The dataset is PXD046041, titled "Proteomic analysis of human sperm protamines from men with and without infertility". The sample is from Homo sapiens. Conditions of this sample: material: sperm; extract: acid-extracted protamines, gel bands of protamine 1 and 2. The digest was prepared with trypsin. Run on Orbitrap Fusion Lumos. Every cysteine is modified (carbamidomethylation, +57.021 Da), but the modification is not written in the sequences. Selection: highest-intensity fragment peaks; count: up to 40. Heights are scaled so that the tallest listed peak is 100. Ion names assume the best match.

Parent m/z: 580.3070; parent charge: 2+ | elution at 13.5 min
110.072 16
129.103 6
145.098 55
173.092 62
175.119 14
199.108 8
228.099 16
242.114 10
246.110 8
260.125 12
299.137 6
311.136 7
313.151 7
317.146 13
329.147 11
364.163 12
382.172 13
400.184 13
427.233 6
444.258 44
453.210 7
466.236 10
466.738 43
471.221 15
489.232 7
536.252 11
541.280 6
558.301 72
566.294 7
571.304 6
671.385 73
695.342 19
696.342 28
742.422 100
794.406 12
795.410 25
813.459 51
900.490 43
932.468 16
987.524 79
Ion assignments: 175.119: y1; 444.258: y4; 558.301: y5; 671.385: y6; 742.422: y7; 813.459: y8; 900.490: y9; 987.524: y10; 173.092: b2; 260.125: b3; 489.232: b6; 427.233: y4-NH3; 541.280: y5-NH3; 242.114: b3-H2O; 329.147: b4-H2O; 400.184: b5-H2O; 471.221: b6-H2O; 145.098: a2; 571.304: prec-H2O^2; 228.099: internal ASS-H2O; 246.110: internal ASS; 317.146: internal ASSA
Suggested sequence: TASSAAINPATR (99%)
Mods: none
Chemical formula: C47H82N16O18
Calculated mass: 1158.5993 Da
Backbone bonds with an ion: 8 of 11
Protein: PIK3R3 upstream open reading frame protein (P3R3URF, A0A087WWA1)
Residues the ladder does not order: T1-A2, P9-T11